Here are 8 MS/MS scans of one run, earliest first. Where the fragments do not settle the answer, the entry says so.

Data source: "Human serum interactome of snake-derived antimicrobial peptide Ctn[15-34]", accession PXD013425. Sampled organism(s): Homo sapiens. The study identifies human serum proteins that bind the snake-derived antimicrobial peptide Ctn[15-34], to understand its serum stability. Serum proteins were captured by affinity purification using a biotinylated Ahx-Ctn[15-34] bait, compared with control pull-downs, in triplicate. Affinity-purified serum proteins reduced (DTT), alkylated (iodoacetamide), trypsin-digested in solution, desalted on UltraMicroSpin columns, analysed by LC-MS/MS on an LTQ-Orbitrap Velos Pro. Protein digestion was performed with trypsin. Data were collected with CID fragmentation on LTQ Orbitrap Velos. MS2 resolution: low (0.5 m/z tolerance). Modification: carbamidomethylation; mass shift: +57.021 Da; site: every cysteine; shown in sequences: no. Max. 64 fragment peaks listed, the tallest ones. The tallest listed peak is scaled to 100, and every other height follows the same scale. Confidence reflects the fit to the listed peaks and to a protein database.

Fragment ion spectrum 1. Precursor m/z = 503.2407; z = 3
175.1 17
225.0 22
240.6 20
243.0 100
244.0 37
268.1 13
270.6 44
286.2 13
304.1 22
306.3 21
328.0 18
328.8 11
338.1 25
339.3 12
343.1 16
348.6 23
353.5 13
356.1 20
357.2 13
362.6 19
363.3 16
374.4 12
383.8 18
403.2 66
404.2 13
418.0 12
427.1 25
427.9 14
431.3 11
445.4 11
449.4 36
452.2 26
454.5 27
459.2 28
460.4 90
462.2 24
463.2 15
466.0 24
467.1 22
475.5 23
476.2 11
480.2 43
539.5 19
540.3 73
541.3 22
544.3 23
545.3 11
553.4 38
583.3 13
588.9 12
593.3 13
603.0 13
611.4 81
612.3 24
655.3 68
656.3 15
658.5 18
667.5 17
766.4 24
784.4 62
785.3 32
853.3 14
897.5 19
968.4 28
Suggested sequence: ERGHMLEN(+0.98)HVER
Probability: 0.99
Elemental formula: C61H98N22O21S; Share of listed intensity explained: 63%; Protein's organism: Homo sapiens
Marked peaks:
175.1 17 y1
225.0 22 ?
240.6 20 b4++
243.0 100 ?
244.0 37 ?
268.1 13 b2-H2O
270.6 44 y4++
286.2 13 ?
304.1 22 y2
306.3 21 b5++
328.0 18 ?
328.8 11 ?
338.1 25 ?
339.3 12 ?
343.1 16 b3
348.6 23 ?
353.5 13 ?
356.1 20 ?
357.2 13 ?
362.6 19 b6++
363.3 16 ?
374.4 12 ?
383.8 18 ?
403.2 66 y3
404.2 13 y3 isotope
418.0 12 ?
427.1 25 b7++
427.9 14 ?
431.3 11 ?
445.4 11 ?
449.4 36 y7++
452.2 26 a4
454.5 27 ?
459.2 28 ?
460.4 90 y11+++
462.2 24 b4-H2O
463.2 15 ?
466.0 24 ?
467.1 22 ?
475.5 23 ?
476.2 11 ?
480.2 43 b4
539.5 19 ?
540.3 73 y4
541.3 22 y4 isotope
544.3 23 b9-H2O++
545.3 11 ?
553.4 38 b9++
583.3 13 y9++
588.9 12 ?
593.3 13 b5-H2O
603.0 13 b10++ or y10-H2O++
611.4 81 b5
612.3 24 b5 isotope
655.3 68 y5
656.3 15 y5 isotope
658.5 18 b11-H2O++
667.5 17 b11++
766.4 24 ?
784.4 62 y6
785.3 32 y6 isotope
853.3 14 b7
897.5 19 y7
968.4 28 b8

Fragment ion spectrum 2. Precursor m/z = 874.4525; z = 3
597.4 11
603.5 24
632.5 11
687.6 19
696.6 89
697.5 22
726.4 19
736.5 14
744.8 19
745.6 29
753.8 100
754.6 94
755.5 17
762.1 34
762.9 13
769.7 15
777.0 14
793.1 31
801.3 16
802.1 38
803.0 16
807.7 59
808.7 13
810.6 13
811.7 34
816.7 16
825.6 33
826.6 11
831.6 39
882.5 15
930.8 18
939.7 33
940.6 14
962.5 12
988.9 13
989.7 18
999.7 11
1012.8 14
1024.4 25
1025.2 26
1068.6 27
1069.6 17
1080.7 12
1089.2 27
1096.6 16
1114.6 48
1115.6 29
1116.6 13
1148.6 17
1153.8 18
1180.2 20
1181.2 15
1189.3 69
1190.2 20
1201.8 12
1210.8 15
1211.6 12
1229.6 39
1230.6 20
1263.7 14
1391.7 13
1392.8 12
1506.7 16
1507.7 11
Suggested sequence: SLNEEAVKKDN(+0.98)SVHWERPQKPK at M+1
Probability: 0.55
Other candidates: SLN(+0.98)EEAVKKDN(+0.98)SVHWERPQKPK (prob. 0.10); SLNEEAVKKDN(+0.98)SVHWER(+0.98)PQKPK (prob. 0.05); SLN(+0.98)EEAVKKDNSVHWER(+0.98)PQKPK (prob. 0.05)
Marked peaks, assuming the first:
597.4 11 y5
603.5 24 y9++
632.5 11 ?
687.6 19 ?
696.6 89 y11++
697.5 22 ?
726.4 19 b7-NH3 or y18+++
736.5 14 y6-NH3
744.8 19 ?
745.6 29 ?
753.8 100 y12++ or y6
754.6 94 ?
755.5 17 ?
762.1 34 ?
762.9 13 ?
769.7 15 y19+++
777.0 14 b14++
793.1 31 b20+++
801.3 16 ?
802.1 38 ?
803.0 16 ?
807.7 59 y20+++
808.7 13 ?
810.6 13 ?
811.7 34 y13++
816.7 16 ?
825.6 33 b21+++
826.6 11 ?
831.6 39 ?
882.5 15 y7
930.8 18 ?
939.7 33 y15++
940.6 14 ?
962.5 12 ?
988.9 13 y16++
989.7 18 ?
999.7 11 b9
1012.8 14 b17++
1024.4 25 ?
1025.2 26 ?
1068.6 27 y8
1069.6 17 y8 isotope
1080.7 12 ?
1089.2 27 y18++
1096.6 16 b10-H2O
1114.6 48 b10
1115.6 29 b10 isotope
1116.6 13 ?
1148.6 17 ?
1153.8 18 y19++
1180.2 20 b20-H2O++
1181.2 15 ?
1189.3 69 b20++
1190.2 20 ?
1201.8 12 ?
1210.8 15 y20++
1211.6 12 ?
1229.6 39 b11
1230.6 20 b11 isotope
1263.7 14 ?
1391.7 13 y11
1392.8 12 y11 isotope
1506.7 16 y12
1507.7 11 y12 isotope

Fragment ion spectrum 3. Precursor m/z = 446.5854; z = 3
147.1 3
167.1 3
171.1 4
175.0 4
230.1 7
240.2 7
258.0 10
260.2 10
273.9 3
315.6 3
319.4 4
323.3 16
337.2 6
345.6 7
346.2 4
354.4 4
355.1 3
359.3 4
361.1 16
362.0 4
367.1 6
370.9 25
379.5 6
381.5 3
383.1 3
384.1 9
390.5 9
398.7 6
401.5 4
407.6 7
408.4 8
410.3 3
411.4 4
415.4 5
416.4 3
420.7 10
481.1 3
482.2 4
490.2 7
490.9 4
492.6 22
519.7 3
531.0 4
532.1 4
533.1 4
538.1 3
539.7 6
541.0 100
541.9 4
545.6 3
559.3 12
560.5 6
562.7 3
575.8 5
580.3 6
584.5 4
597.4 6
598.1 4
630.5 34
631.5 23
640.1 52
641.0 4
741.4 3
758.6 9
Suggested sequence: ST(-18.01)SPPKQAEAVLK
Probability: 0.55
Other candidates: S(-18.01)TSPPKQAEAVLK (prob. 0.25); STS(-18.01)PPKQAEAVLK (prob. 0.05)
Protein's organism: Homo sapiens
Marked peaks, assuming the first:
147.1 3 y1
167.1 3 ?
171.1 4 b2
175.0 4 ?
230.1 7 a3
240.2 7 ?
258.0 10 b3
260.2 10 y2
273.9 3 ?
315.6 3 ?
319.4 4 ?
323.3 16 ?
337.2 6 b4-H2O
345.6 7 ?
346.2 4 ?
354.4 4 ?
355.1 3 ?
359.3 4 y3
361.1 16 y10+++
362.0 4 ?
367.1 6 ?
370.9 25 y7-H2O++
379.5 6 ?
381.5 3 ?
383.1 3 ?
384.1 9 ?
390.5 9 b8++
398.7 6 ?
401.5 4 ?
407.6 7 ?
408.4 8 ?
410.3 3 ?
411.4 4 ?
415.4 5 ?
416.4 3 ?
420.7 10 ?
481.1 3 ?
482.2 4 ?
490.2 7 ?
490.9 4 ?
492.6 22 y9++
519.7 3 ?
531.0 4 ?
532.1 4 ?
533.1 4 ?
538.1 3 ?
539.7 6 ?
541.0 100 y10++
541.9 4 ?
545.6 3 ?
559.3 12 y5
560.5 6 y5 isotope
562.7 3 ?
575.8 5 ?
580.3 6 b6
584.5 4 ?
597.4 6 ?
598.1 4 ?
630.5 34 y6
631.5 23 ?
640.1 52 ?
641.0 4 ?
741.4 3 ?
758.6 9 ?

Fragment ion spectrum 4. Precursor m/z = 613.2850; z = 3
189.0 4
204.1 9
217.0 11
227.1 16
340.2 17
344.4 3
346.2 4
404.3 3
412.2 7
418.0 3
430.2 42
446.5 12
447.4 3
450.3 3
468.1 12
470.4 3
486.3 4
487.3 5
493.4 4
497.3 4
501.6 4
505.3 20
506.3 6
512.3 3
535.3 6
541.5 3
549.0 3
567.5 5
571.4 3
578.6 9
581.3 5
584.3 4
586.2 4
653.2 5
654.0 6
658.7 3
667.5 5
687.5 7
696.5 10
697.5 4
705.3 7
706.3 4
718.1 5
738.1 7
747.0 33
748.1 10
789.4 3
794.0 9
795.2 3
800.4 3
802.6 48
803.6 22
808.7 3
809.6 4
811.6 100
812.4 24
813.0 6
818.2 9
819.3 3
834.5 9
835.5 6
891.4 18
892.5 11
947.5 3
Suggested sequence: no peptide assigned

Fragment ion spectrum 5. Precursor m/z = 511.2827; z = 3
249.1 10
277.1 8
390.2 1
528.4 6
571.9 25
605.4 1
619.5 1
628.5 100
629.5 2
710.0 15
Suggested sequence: IYISGMAPRPS(+27.99)LAK
Probability: 0.30
Other candidates: IYIS(+27.99)GMAPRPSLAK (prob. 0.05)
Marked peaks, assuming the first:
249.1 10 a2
277.1 8 b2
390.2 1 b3
528.4 6 y10++
571.9 25 y11++
605.4 1 ?
619.5 1 ?
628.5 100 y12++
629.5 2 ?
710.0 15 y13++

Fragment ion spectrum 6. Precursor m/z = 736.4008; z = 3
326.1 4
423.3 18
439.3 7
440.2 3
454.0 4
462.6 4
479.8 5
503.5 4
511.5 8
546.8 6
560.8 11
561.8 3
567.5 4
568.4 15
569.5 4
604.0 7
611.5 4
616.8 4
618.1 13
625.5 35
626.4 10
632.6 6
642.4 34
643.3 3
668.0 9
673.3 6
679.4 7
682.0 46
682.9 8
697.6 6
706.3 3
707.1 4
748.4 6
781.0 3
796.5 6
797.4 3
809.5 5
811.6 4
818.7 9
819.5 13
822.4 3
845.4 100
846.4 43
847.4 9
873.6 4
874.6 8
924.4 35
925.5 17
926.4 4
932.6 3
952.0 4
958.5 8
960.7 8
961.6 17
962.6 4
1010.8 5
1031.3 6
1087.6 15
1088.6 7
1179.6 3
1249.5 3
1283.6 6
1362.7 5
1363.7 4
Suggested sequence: LNALREVQPVELPNCN(+0.98)LVK
Probability: 0.60
Other candidates: LNALREVQPVELPN(+0.98)CNLVK (prob. 0.35)
Protein's organism: Homo sapiens
Marked peaks, assuming the first:
326.1 4 ?
423.3 18 y7++
439.3 7 ?
440.2 3 ?
454.0 4 ?
462.6 4 ?
479.8 5 y8++
503.5 4 ?
511.5 8 b9++
546.8 6 ?
560.8 11 b10++
561.8 3 ?
567.5 4 ?
568.4 15 b5
569.5 4 b5 isotope
604.0 7 ?
611.5 4 ?
616.8 4 ?
618.1 13 ?
625.5 35 b11++
626.4 10 ?
632.6 6 ?
642.4 34 y11++
643.3 3 ?
668.0 9 ?
673.3 6 ?
679.4 7 b6-H2O
682.0 46 b12++
682.9 8 ?
697.6 6 ?
706.3 3 y12++
707.1 4 ?
748.4 6 y6
781.0 3 ?
796.5 6 b7
797.4 3 b7 isotope
809.5 5 ?
811.6 4 ?
818.7 9 ?
819.5 13 ?
822.4 3 ?
845.4 100 y7
846.4 43 y7 isotope
847.4 9 ?
873.6 4 ?
874.6 8 ?
924.4 35 b8
925.5 17 b8 isotope
926.4 4 ?
932.6 3 ?
952.0 4 ?
958.5 8 y8
960.7 8 ?
961.6 17 ?
962.6 4 ?
1010.8 5 ?
1031.3 6 ?
1087.6 15 y9
1088.6 7 y9 isotope
1179.6 3 ?
1249.5 3 ?
1283.6 6 y11
1362.7 5 b12
1363.7 4 b12 isotope

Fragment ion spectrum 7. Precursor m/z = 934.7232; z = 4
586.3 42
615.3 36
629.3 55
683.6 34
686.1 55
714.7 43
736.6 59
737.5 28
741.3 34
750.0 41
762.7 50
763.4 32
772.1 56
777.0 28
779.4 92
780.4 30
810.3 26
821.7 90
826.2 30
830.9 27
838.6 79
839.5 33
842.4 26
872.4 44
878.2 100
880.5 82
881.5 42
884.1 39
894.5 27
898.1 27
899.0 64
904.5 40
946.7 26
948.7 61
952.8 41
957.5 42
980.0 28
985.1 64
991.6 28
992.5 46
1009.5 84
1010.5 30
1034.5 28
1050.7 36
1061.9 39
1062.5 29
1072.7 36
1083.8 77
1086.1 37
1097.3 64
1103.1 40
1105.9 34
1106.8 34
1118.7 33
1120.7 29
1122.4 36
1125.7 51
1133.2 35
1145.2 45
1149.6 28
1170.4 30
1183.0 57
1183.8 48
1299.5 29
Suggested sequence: LDRENISEYHLTAVIVDKDTGEN(+0.98)LETPSSFTIK
Probability: 0.55
Other candidates: LDRENISEYHLTAVIVDKDTGENLETPSSFTIK at M+1 (prob. 0.10)
Marked peaks, assuming the first:
586.3 42 ?
615.3 36 ?
629.3 55 ?
683.6 34 ?
686.1 55 ?
714.7 43 ?
736.6 59 b12++
737.5 28 ?
741.3 34 b6
750.0 41 ?
762.7 50 ?
763.4 32 ?
772.1 56 b13++ or b20+++
777.0 28 ?
779.4 92 y7
780.4 30 y7 isotope
810.3 26 b7-H2O
821.7 90 ?
826.2 30 ?
830.9 27 ?
838.6 79 ?
839.5 33 ?
842.4 26 ?
872.4 44 ?
878.2 100 ?
880.5 82 y8
881.5 42 y8 isotope
884.1 39 ?
894.5 27 ?
898.1 27 ?
899.0 64 ?
904.5 40 ?
946.7 26 ?
948.7 61 ?
952.8 41 ?
957.5 42 b8
980.0 28 ?
985.1 64 b17++
991.6 28 y18++ or y9-H2O
992.5 46 ?
1009.5 84 y9
1010.5 30 y9 isotope
1034.5 28 ?
1050.7 36 ?
1061.9 39 ?
1062.5 29 ?
1072.7 36 ?
1083.8 77 ?
1086.1 37 ?
1097.3 64 ?
1103.1 40 ?
1105.9 34 ?
1106.8 34 b19++
1118.7 33 ?
1120.7 29 b9
1122.4 36 y10
1125.7 51 ?
1133.2 35 y21++
1145.2 45 ?
1149.6 28 ?
1170.4 30 ?
1183.0 57 ?
1183.8 48 ?
1299.5 29 ?

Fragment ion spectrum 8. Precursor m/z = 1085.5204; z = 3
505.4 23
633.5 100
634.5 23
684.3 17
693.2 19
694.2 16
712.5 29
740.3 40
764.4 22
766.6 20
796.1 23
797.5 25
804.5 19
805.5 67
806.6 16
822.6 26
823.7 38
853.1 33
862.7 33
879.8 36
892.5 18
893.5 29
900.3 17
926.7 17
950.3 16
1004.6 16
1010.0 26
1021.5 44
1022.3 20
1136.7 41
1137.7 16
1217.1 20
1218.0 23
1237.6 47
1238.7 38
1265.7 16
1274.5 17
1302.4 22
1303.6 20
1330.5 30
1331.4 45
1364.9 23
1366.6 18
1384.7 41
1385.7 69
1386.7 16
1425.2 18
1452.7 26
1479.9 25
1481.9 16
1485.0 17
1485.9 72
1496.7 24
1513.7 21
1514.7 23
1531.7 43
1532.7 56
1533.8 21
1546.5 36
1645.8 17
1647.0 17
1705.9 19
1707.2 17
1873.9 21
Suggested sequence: QRPPDLDTSSNAVDLLFFTDESGDSRGWK at M+1
Probability: 0.65
Other candidates: QRPPDLDTSSN(+0.98)AVDLLFFTDESGDSRGWK (prob. 0.15)
Marked peaks, assuming the first:
505.4 23 ?
633.5 100 y5
634.5 23 y5 isotope
684.3 17 ?
693.2 19 y12++
694.2 16 ?
712.5 29 ?
740.3 40 ?
764.4 22 ?
766.6 20 y13++
796.1 23 ?
797.5 25 ?
804.5 19 b7-H2O
805.5 67 y7
806.6 16 y7 isotope
822.6 26 ?
823.7 38 ?
853.1 33 b16-H2O++
862.7 33 ?
879.8 36 y15++
892.5 18 y8
893.5 29 ?
900.3 17 ?
926.7 17 b17-H2O++
950.3 16 ?
1004.6 16 ?
1010.0 26 ?
1021.5 44 y9
1022.3 20 ?
1136.7 41 y10
1137.7 16 y10 isotope
1217.1 20 ?
1218.0 23 ?
1237.6 47 y11
1238.7 38 y11 isotope
1265.7 16 ?
1274.5 17 y23++
1302.4 22 ?
1303.6 20 ?
1330.5 30 y24++
1331.4 45 ?
1364.9 23 ?
1366.6 18 y12-H2O
1384.7 41 y12
1385.7 69 ?
1386.7 16 ?
1425.2 18 ?
1452.7 26 ?
1479.9 25 ?
1481.9 16 ?
1485.0 17 ?
1485.9 72 ?
1496.7 24 b14
1513.7 21 y13-H2O
1514.7 23 y13-NH3
1531.7 43 y13
1532.7 56 ?
1533.8 21 ?
1546.5 36 ?
1645.8 17 ?
1647.0 17 ?
1705.9 19 b16-NH3
1707.2 17 ?
1873.9 21 ?